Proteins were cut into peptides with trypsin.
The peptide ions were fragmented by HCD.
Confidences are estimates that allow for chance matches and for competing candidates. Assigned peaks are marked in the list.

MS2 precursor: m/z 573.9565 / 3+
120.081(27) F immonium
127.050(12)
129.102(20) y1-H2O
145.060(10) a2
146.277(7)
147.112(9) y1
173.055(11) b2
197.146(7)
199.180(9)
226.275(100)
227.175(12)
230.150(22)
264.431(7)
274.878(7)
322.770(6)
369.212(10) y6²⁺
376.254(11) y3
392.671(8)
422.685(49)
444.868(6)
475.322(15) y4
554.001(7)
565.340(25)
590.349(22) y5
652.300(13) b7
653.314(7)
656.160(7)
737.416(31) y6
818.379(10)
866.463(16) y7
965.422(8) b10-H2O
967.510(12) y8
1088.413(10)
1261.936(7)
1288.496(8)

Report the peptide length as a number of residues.
16 residues long.

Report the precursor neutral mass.
The neutral mass is 1718.848 Da, from (m/z − 1.00728) × 3.

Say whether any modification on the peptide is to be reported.
No reportable modification.

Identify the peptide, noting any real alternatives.
GDASHLATTEFDVTKK, 99%